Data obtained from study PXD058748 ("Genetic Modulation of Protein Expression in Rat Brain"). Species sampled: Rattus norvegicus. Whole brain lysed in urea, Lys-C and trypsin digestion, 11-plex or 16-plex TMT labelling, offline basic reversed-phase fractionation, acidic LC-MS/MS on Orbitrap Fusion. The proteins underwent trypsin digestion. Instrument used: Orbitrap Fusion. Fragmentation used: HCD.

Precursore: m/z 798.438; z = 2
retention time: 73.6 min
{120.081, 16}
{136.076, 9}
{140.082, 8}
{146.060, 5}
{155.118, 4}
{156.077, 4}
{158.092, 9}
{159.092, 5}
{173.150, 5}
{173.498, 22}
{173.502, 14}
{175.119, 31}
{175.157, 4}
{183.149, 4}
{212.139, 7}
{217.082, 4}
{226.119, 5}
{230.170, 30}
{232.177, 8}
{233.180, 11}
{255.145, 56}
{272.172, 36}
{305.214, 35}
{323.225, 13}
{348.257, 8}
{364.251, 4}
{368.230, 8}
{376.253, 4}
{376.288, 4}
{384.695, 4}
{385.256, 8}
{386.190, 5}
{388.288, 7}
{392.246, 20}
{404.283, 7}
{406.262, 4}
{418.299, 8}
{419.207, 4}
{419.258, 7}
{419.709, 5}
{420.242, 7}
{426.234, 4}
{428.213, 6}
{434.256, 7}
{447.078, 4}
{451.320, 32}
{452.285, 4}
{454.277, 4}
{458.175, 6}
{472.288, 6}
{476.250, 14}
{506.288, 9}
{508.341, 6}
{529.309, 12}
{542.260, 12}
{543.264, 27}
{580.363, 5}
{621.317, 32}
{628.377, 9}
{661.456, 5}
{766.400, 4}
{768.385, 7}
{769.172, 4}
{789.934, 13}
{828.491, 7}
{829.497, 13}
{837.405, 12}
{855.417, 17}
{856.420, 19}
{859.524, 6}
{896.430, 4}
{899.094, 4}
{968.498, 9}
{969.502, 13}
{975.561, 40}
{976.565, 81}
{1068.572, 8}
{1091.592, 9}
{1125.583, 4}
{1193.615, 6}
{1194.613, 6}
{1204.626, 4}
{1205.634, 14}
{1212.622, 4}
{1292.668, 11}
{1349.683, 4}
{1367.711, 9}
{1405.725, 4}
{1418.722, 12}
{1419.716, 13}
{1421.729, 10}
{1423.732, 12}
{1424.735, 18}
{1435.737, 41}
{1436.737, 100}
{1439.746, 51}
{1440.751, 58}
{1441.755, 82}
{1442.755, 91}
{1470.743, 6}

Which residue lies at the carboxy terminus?
R, that is, arginine.

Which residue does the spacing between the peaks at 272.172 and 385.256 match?
Delta = 113.084; match: leucine or isoleucine (L/I) (residue mass 113.084).

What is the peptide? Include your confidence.
[+304.2071]-SNDFSIVGSLPR (99%)

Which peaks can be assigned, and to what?
175.119 y1
272.172 y2
385.256 y3
472.288 y4
529.309 y5
628.377 y6
828.491 y8
975.561 y9
1204.626 y11
392.246 b1
506.288 b2
621.317 b3
768.385 b4
855.417 b5
968.498 b6
158.092 y1-NH3
255.145 y2-NH3
368.230 y3-NH3
454.277 y4-H2O
837.405 b5-H2O
1193.615 b9-H2O
364.251 a1
120.081 imm(F)
305.214 whole tag
1194.613 b9-H2O isotope

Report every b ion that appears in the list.
b1, b2, b3, b4, b5 and b6.

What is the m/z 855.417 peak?
The annotation at m/z 855.417 is b5, which stands for the first 5 residues (SNDFS), charge 1+.